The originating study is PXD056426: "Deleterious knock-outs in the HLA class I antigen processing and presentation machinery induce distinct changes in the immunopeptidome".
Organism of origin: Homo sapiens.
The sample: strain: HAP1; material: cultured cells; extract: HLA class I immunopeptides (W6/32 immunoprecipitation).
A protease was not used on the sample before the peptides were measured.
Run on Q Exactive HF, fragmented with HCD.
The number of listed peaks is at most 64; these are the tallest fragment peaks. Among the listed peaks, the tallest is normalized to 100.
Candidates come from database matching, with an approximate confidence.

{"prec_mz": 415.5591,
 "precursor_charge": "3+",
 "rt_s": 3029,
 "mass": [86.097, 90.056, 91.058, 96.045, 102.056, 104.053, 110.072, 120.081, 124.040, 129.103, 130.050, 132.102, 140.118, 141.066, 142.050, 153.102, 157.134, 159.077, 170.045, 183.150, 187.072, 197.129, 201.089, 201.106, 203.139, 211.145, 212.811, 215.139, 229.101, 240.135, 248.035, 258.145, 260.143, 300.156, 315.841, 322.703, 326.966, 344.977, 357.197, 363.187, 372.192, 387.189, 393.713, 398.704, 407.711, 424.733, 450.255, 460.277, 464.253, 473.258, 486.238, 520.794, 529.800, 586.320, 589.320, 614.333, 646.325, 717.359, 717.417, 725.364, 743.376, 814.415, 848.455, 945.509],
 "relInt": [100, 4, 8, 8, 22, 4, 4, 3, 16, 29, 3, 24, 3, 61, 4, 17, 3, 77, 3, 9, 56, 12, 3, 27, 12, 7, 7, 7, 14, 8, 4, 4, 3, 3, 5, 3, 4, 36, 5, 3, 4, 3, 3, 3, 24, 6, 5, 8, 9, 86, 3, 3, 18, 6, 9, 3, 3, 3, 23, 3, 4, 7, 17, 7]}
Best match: GELPMKEKEAL, 0.99
Monoisotopic mass: 1243.6482 Da
Precursor error: +5.8 ppm
Share of listed intensity explained: 66%
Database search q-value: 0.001
From protein: Zinc finger protein 536 (ZNF536, O15090)
Protein positions: 456-466
Organism: Homo sapiens
Observed mass: 1243.655 Da
Stretches of unproven order: G1-E2, K8-E9
Annotation: [(132.102, "y(1)"), (203.139, "y(2)"), (460.277, "y(4)"), (589.320, "y(5)"), (717.417, "y(6)"), (848.455, "y(7)"), (424.733, "y(7)++"), (945.509, "y(8)"), (473.258, "y(8)++"), (315.841, "y(8)+++"), (529.800, "y(9)++"), (187.072, "b(2)"), (300.156, "b(3)"), (464.253, "y(8)-H2O++"), (520.794, "y(9)-H2O++"), (159.077, "a(2)"), (183.150, "int(LP-CO)"), (201.089, "int(EA)"), (201.106, "int(PM-CO)"), (211.145, "int(LP)"), (229.101, "int(PM)"), (240.135, "int(KE-H2O)"), (258.145, "int(KE)"), (260.143, "int(MK)"), (357.197, "int(PMK)"), (387.189, "int(EKE)"), (486.238, "int(PMKE)"), (614.333, "int(PMKEK)"), (743.376, "int(PMKEKE)"), (86.097, "imm(L/I)"), (102.056, "imm(E)"), (104.053, "imm(M)")]